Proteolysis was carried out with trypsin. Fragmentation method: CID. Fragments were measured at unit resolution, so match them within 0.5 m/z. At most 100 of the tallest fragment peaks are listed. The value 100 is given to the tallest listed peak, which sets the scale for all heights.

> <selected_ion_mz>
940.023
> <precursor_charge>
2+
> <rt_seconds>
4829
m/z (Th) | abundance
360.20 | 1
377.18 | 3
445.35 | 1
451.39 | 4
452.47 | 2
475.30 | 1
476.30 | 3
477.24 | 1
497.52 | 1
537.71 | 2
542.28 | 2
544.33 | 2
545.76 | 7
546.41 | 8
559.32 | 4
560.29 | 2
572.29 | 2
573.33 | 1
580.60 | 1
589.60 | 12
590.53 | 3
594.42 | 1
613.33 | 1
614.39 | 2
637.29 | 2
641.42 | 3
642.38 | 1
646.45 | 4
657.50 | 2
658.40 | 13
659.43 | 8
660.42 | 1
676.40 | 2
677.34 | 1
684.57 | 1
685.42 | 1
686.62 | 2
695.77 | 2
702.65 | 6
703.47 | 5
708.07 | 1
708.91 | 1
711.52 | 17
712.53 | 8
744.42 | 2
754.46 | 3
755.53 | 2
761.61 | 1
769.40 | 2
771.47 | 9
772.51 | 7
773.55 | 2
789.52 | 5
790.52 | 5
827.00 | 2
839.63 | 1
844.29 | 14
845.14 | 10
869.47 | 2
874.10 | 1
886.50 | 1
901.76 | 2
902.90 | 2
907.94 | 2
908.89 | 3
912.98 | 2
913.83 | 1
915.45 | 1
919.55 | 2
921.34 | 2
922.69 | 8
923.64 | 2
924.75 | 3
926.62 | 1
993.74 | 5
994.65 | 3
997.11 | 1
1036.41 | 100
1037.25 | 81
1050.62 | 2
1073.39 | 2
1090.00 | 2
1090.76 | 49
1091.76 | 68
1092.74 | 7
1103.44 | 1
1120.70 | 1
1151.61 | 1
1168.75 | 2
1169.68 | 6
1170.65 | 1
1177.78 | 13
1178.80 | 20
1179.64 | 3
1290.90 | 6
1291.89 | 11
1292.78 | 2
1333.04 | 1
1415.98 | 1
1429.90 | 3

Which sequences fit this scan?
- INDFVLSPGPQPYK[TMTpro] [secure, 99%]

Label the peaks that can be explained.
y7 = 1090.76; y3 = 711.52; y8 = 1177.78; y8^2+ or b5 = 589.60; b7-H2O = 771.47; y3 13C = 712.53; y9 = 1290.90; b6 = 702.65; b7 = 789.52; y6 = 993.74; y1 = 451.39; y6 13C = 994.65; b11 = 1168.75; b8-NH3 = 869.47